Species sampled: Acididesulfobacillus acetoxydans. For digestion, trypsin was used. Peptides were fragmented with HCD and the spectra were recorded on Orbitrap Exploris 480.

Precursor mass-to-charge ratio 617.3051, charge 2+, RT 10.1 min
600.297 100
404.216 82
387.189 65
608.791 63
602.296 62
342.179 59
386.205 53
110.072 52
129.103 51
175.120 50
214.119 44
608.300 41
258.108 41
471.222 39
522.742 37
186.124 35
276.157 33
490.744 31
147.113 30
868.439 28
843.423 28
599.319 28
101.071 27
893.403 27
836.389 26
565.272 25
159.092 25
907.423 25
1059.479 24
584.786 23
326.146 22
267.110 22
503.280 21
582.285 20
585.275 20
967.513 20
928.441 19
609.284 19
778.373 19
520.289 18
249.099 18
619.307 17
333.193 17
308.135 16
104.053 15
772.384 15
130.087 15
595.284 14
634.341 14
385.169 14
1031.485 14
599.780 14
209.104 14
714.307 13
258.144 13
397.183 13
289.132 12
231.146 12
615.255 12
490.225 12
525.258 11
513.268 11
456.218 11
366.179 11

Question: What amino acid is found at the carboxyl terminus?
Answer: R (arginine).

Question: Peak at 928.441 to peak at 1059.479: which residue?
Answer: Gap of 131.038 observed, consistent with residue mass 131.040 for methionine (M).

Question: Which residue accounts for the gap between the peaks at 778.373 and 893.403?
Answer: Gap 115.030: aspartate (D), residue mass 115.027.

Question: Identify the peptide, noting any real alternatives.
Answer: SPRDEETLMR (99%)

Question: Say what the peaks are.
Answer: M immonium 104.053, y1 175.120, y2-17 289.132, b4 456.218, y4 520.289, y8^2 525.258, y9-17^2 565.272, prec-18^2 608.300, prec-17^2 608.791, b6 714.307, y6 778.373, y7 893.403, b8 928.441, y8-18 1031.485, b9 1059.479
Further peaks fit a co-eluting peptide: TSHAAM[+15.9949]PGMWK, 2+, precursor 616.78. Ions: y1 147.113, b3 326.146, y2 333.193, b4 397.183, b6 615.255, y8 907.423